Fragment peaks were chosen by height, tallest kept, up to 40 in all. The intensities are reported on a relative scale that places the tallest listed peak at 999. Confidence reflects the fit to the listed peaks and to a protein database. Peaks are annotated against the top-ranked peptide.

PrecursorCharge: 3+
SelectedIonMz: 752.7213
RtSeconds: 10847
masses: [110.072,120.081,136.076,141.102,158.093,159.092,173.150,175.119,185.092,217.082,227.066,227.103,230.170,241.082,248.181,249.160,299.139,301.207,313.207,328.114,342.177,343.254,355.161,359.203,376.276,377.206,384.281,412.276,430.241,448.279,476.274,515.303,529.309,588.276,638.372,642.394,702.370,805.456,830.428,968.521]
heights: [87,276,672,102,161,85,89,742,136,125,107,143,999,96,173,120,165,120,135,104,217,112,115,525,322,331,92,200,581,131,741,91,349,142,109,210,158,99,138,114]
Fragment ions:
| m/z | ion |
|---|---|
| 230.170 | whole tag |
| 175.119 | y1 |
| 476.274 | b2 |
| 136.076 | Y immonium |
| 430.241 | y4 |
| 359.203 | y3 |
| 529.309 | y5 |
| 377.206 | b1 |
| 342.177 | y3-NH3 |
| 642.394 | y6 |
| 412.276 | b2-CH4SO |
| 158.093 | y1-NH3 |
| 702.370 | b4 |
| 227.103 | int(PE) |
| 830.428 | b5 |
| 185.092 | int(PS) |
| 448.279 | a2 |
| 217.082 | int(DT) |
| 355.161 | int(PEQ) |
| 968.521 | y8 |
| 638.372 | b4-CH4SO |
| 805.456 | y7 |
Putative IDs:
1) [+229.1629]-M[+15.9949]VPEQEDTIYYLVAPSR (secure, 99%)
Molecular formula: C98[13C]4H159N22[15N]O32S | Mass error: +3.3 ppm | Matched intensity: 74% | Cleavages seen: 11 of 16 | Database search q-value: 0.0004 | Neutral mass: 2255.142 Da | Order not shown by the fragments: P3-E4, E6-I9, P15-S16

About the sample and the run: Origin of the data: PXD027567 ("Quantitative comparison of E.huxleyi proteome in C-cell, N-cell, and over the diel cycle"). Sample from Emiliania huxleyi. The peptides come from proteins digested with trypsin. Which instrument and fragmentation? Q Exactive HF and HCD.